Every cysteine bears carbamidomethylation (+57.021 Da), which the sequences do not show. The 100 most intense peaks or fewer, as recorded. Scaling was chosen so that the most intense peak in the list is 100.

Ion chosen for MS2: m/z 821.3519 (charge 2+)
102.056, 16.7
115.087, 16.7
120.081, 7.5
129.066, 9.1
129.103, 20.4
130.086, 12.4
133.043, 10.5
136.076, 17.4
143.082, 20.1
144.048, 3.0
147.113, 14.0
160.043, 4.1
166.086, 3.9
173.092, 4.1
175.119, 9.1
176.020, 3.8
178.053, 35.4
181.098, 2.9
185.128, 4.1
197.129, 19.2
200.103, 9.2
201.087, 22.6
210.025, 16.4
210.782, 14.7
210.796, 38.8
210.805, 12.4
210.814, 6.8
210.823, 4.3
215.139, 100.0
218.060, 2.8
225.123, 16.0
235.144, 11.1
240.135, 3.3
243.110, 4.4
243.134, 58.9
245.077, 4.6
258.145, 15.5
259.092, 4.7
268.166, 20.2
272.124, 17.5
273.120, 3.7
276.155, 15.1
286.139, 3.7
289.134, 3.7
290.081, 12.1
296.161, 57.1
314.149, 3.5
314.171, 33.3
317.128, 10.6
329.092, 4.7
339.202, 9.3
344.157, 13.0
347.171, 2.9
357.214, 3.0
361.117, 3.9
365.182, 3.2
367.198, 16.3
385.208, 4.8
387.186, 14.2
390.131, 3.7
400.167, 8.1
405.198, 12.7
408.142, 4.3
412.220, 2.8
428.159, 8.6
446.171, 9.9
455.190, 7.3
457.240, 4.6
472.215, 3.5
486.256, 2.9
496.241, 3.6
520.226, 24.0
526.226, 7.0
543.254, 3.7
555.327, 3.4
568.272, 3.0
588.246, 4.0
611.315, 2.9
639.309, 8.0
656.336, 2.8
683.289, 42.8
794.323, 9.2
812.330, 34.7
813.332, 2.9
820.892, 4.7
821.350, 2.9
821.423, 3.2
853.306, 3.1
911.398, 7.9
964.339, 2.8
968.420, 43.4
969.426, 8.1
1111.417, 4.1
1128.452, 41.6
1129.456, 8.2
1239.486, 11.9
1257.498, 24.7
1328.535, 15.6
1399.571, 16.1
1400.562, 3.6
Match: ELAAECGVEYDEEK (near certain, 99%)
Mods: only the fixed ones; Precursor mass error: +1.0 ppm; Bond coverage: 12 of 13; Observed mass: 1640.689 Da; Order not shown by the fragments: E1-L2
Annotation:
102.056 → a1
115.087 → int AA-CO
129.103 → y1-H2O
130.086 → y1-NH3
133.043 → imm C(cam)
136.076 → imm Y
143.082 → int AA
147.113 → y1
173.092 → int AE-CO
185.128 → int LA
201.087 → int AE
215.139 → a2
218.060 → int CG
225.123 → b2-H2O
243.134 → b2
245.077 → int DE
258.145 → y2-H2O
259.092 → int EE
272.124 → int AAE
276.155 → y2
286.139 → int GVE
290.081 → int EC
296.161 → b3-H2O
314.171 → b3
317.128 → int CGV
357.214 → a4
361.117 → int AEC
367.198 → b4-H2O
385.208 → b4
387.186 → y3-H2O
390.131 → int EYD-H2O
405.198 → y3
408.142 → int EYD
446.171 → int ECGV
496.241 → b5-H2O
520.226 → y4
683.289 → y5
794.323 → y6-H2O
812.330 → y6
813.332 → y6 isotope
821.350 → precursor++
911.398 → y7
968.420 → y8
969.426 → y8 isotope
1111.417 → y9-NH3
1128.452 → y9
1129.456 → y9 isotope
1239.486 → y10-H2O
1257.498 → y10
1328.535 → y11
1399.571 → y12

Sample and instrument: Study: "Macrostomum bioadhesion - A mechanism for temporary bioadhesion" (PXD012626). Organism of origin: Macrostomum lignano. The study identifies the proteins behind temporary adhesion in the flatworm Macrostomum lignano. Adhesive footprints from intact and tail-amputated worms, deglycosylated tail tissue, and lectin PNA pull-downs with blocked-lectin controls were analysed by LC-MS/MS after digestion with different proteases. Conditions of this sample: strain: DV1; material: tail tissue; extract: deglycosylated. enzyme=trypsin. MS instrument: Q Exactive | fragmentation: HCD.